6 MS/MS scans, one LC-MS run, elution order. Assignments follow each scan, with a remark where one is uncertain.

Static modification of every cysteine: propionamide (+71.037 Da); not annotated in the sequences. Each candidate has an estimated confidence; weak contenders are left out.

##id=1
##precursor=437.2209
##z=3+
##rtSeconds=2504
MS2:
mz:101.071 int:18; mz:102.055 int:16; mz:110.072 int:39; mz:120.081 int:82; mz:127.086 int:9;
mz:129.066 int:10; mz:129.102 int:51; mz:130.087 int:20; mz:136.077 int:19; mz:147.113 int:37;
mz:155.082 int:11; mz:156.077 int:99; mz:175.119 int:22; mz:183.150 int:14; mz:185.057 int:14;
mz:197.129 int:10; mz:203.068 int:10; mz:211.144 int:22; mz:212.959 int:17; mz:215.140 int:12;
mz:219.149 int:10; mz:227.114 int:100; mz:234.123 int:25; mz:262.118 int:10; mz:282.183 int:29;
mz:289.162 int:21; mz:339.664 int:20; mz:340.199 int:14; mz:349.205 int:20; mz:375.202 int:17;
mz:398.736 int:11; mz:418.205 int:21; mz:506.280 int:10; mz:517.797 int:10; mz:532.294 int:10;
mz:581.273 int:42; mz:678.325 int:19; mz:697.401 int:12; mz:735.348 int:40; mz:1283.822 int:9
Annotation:
| m/z | ion |
|---|---|
| 175.119 | y1 |
| 289.162 | y2 |
| 418.205 | y3 |
| 581.273 | y4 |
| 678.325 | y5 |
| 339.664 | y5++ |
| 735.348 | y6 |
| 262.118 | b2 |
| 375.202 | b3 |
| 234.123 | a2 |
| 101.071 | immonium Q |
| 102.055 | immonium E |
| 120.081 | immonium F |
| 136.077 | immonium Y |
Sequence: NFIAQGPYENR as its M+1 isotope, probable, 90%
Matched intensity: 38%
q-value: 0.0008

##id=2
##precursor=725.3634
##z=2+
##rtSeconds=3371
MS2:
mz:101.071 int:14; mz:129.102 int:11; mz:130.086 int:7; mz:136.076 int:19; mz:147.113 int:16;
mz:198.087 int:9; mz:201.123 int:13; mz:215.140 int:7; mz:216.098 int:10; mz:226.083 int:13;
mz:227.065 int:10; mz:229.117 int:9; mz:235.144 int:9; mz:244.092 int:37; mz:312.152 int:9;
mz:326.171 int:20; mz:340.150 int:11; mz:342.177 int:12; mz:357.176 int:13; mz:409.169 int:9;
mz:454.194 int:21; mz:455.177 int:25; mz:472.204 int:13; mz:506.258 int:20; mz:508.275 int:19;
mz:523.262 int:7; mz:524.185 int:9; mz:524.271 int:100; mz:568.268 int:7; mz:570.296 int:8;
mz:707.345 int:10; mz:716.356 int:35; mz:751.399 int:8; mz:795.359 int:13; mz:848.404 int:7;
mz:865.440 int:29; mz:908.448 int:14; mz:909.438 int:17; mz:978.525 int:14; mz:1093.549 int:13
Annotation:
| m/z | ion |
|---|---|
| 147.113 | y1 |
| 524.271 | y4 |
| 751.399 | y6 |
| 865.440 | y7 |
| 978.525 | y8 |
| 1093.549 | y9 |
| 244.092 | b2 |
| 357.176 | b3 |
| 472.204 | b4 |
| 129.102 | y1-H2O |
| 130.086 | y1-NH3 |
| 506.258 | y4-H2O |
| 226.083 | b2-H2O |
| 227.065 | b2-NH3 |
| 340.150 | b3-NH3 |
| 454.194 | b4-H2O |
| 455.177 | b4-NH3 |
| 795.359 | b7-H2O |
| 908.448 | b8-H2O |
| 909.438 | b8-NH3 |
| 101.071 | a1 |
| 216.098 | a2 |
| 716.356 | precursor-H2O++ |
| 201.123 | internal-DL-CO |
| 229.117 | internal-DL |
| 342.177 | internal-INN |
| 136.076 | immonium Y |
Sequence: QDLDINNIP[+15.9949]TYK, possible, 50%

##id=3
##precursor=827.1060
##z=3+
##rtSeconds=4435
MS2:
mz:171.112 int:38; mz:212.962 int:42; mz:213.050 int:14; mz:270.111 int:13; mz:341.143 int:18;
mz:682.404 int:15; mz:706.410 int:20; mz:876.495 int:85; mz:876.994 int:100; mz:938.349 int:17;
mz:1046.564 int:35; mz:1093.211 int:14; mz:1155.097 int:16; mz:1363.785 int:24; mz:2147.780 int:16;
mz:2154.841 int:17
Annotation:
| m/z | ion |
|---|---|
| 1363.785 | y12 |
| 682.404 | y12++ |
| 876.495 | y16++ |
| 1046.564 | y20++ |
| 171.112 | b2 |
| 270.111 | internal-DPG |
| 876.994 | y16++ isotope |
Sequence: VAESPGADPGPHPPAVLELELVQR as its M+1 isotope, possible, 60%

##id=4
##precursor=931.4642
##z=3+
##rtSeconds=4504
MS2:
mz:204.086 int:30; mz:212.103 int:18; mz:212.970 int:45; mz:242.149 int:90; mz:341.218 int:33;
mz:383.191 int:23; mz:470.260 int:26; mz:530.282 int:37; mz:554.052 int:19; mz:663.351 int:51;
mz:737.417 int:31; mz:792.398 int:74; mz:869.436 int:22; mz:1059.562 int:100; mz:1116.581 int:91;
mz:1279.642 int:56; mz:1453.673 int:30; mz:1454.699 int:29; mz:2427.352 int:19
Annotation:
| m/z | ion |
|---|---|
| 663.351 | y6 |
| 792.398 | y7 |
| 1059.562 | y10 |
| 530.282 | y10++ |
| 1116.581 | y11 |
| 1279.642 | y12 |
| 1453.673 | y13 |
| 242.149 | b2 |
| 341.218 | b3 |
| 470.260 | b4 |
| 737.417 | b7 |
| 212.103 | internal-GPG |
| 383.191 | internal-PAVD |
Sequence: LQVEPAVDTSGIQCYGPGIEGQGVFR as its M+1 isotope, probable, 90%
Matched intensity: 80%
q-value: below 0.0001

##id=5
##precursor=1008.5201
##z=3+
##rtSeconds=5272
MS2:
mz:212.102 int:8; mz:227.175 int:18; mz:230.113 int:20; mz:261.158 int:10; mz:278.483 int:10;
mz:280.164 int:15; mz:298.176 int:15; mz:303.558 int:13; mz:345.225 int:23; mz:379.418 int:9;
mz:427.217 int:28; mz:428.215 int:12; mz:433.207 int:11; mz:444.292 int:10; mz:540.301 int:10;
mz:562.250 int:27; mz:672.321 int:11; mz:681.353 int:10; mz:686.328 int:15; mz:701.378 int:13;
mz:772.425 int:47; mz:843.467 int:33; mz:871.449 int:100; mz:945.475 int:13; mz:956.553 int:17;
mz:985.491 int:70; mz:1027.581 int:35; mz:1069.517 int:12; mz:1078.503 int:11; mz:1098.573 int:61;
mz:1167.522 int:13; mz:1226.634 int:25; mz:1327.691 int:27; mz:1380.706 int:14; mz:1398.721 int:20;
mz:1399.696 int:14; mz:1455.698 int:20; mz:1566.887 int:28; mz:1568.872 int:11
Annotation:
| m/z | ion |
|---|---|
| 433.207 | y3 |
| 562.250 | y4 |
| 871.449 | y7 |
| 985.491 | y8 |
| 1098.573 | y9 |
| 1226.634 | y10 |
| 1327.691 | y11 |
| 1398.721 | y12 |
| 227.175 | b2 |
| 945.475 | b9 |
| 427.217 | y7-H2O++ |
| 1380.706 | y12-H2O |
| 212.102 | internal-NP |
| 230.113 | internal-TQ |
Sequence: LLMSDGLNTLSSFMLATQLNPLVEEER as its M+2 isotope, probable, 90%
Matched intensity: 51%
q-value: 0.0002

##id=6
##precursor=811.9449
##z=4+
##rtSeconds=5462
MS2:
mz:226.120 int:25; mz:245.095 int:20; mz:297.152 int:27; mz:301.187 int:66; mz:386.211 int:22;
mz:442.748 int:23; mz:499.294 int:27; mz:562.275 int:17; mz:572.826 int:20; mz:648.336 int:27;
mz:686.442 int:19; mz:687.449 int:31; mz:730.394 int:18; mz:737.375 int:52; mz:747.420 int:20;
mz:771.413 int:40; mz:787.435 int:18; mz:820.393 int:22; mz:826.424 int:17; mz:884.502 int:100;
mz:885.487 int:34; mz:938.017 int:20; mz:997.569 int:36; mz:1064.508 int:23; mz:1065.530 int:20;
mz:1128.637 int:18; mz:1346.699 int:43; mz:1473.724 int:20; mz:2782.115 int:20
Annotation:
| m/z | ion |
|---|---|
| 301.187 | y3 |
| 648.336 | y6 |
| 747.420 | y7 |
| 1064.508 | y10 |
| 1473.724 | y14 |
| 737.375 | y14++ |
| 771.413 | b7 |
| 386.211 | b7++ |
| 884.502 | b8 |
| 442.748 | b8++ |
| 997.569 | b9 |
| 499.294 | b9++ |
| 572.826 | b10++ |
| 1346.699 | b12 |
| 730.394 | b13++ |
| 226.120 | internal-PQ |
| 297.152 | internal-PQA |
Sequence: RFPLDAAIIFSDILVVPQALGMEVTM[+15.9949]VPGK as its M+1 isotope, probable, 85%
Matched intensity: 70%
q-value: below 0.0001

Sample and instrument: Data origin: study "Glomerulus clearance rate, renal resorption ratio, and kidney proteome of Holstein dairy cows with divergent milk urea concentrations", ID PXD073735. Species sampled: Bos taurus. The enzyme used for digestion was trypsin. Source instrument: Q Exactive HF.